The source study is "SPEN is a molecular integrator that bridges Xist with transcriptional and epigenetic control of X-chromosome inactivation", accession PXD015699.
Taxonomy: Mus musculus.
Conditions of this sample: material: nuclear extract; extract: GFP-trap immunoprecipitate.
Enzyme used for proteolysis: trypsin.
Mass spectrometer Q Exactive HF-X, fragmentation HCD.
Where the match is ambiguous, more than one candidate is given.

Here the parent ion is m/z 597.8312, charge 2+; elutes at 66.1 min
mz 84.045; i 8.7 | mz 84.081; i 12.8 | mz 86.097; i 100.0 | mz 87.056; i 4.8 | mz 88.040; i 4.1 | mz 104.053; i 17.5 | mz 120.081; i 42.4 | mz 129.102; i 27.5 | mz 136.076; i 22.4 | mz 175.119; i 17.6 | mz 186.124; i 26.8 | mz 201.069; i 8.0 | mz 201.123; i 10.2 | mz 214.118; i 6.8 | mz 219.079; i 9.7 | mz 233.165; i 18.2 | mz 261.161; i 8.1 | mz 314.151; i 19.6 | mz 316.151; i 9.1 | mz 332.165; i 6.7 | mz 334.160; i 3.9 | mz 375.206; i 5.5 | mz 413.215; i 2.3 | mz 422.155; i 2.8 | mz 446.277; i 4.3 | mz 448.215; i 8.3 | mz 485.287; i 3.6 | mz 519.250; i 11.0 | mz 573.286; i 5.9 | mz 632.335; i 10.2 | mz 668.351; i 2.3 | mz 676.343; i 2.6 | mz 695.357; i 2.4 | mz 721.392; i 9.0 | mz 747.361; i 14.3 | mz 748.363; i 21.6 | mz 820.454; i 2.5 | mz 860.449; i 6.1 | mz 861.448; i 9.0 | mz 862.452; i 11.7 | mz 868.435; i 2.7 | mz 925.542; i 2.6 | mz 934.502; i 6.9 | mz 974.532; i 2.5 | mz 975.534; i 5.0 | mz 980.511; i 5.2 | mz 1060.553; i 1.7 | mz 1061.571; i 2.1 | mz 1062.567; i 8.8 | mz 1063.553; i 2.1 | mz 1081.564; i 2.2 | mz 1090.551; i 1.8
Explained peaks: 84.081 (K-NH3 immonium), 86.097 (L/I immonium), 87.056 (N immonium), 104.053 (M immonium), 120.081 (F immonium), 129.102 (y1-H2O), 233.165 (a2), 261.161 (b2), 375.206 (b3), 721.392 (y7), 820.454 (y8), 934.502 (y9), 1063.553 (y10-H2O), 1081.564 (y10)
Best hit: IFNVGMSVLSK
Match probability: 0.90
Molecular formula: C54H91N13O15S
Calculated mass: 1193.6478 Da
Intensity explained: 46%
Bond coverage: 4 of 10
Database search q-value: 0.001
From protein: Protein KHNYN (Khnyn, Q80U38)
Organism: Mus musculus
Observed mass: 1193.648 Da
Likely also present: MSLIDLAGSER (2+), giving 175.119 (y1), 219.079 (b2), 332.165 (b3), 448.215 (y4), 519.250 (y5), 632.335 (y6), 747.361 (y7), 860.449 (y8)